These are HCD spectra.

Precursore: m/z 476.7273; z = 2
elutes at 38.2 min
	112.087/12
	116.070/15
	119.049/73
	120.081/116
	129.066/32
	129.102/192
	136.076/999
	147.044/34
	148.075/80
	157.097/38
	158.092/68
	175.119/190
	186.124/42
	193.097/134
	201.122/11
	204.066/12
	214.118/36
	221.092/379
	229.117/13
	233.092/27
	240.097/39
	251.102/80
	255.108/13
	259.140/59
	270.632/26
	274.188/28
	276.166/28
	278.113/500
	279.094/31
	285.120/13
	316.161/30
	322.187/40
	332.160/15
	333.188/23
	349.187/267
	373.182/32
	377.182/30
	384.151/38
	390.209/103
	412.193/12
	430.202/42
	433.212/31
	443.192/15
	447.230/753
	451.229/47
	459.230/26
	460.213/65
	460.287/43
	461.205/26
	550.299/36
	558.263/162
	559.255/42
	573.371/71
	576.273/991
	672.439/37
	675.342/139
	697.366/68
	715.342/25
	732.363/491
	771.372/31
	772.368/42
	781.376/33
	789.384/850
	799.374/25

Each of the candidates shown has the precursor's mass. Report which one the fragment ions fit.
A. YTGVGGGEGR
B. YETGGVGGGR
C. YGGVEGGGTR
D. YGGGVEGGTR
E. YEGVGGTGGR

Which one? C, YGGVEGGGTR.

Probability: 0.99
Assignments:
112.087 → immonium R-NH3
129.102 → int. GV-CO
136.076 → immonium Y
157.097 → int. GV
158.092 → y(1)-NH3
175.119 → y(1)
193.097 → a(2)
201.122 → int. VE-CO
214.118 → int. GGV
221.092 → b(2)
229.117 → int. VE
259.140 → y(2)-NH3
276.166 → y(2)
278.113 → b(3)
316.161 → y(3)-NH3
333.188 → y(3)
349.187 → a(4)
373.182 → y(4)-NH3
377.182 → b(4)
390.209 → y(4)
430.202 → y(5)-NH3
447.230 → y(5)
558.263 → y(6)-H2O
576.273 → y(6)
675.342 → y(7)
715.342 → y(8)-NH3
732.363 → y(8)
771.372 → y(9)-H2O
789.384 → y(9)